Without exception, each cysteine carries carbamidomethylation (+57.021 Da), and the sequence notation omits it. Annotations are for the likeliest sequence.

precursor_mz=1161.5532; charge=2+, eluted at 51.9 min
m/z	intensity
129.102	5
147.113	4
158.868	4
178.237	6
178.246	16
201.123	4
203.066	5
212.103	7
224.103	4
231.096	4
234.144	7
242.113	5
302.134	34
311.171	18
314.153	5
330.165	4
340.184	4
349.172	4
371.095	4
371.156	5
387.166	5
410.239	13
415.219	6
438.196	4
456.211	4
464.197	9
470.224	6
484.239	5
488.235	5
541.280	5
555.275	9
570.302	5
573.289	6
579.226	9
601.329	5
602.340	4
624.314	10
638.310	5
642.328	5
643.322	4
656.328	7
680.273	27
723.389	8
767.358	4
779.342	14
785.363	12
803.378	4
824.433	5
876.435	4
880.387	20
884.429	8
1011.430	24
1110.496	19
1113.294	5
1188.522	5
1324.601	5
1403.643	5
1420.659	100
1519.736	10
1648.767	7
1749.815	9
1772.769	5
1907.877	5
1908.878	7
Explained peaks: none
Assignment: no confident match
Neutral mass: 2321.092 Da

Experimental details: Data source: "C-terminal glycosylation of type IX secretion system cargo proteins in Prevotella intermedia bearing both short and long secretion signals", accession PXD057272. The specimen is from Prevotella intermedia ATCC 25611 = DSM 20706. Sample details: strain: ATCC 25611; medium: brain-heart infusion and tryptic soy broth with hemin, vitamin K and cysteine; time: 24 h growth. The peptides result from digestion with trypsin. Note that the data were acquired on Orbitrap Fusion Lumos with HCD fragmentation.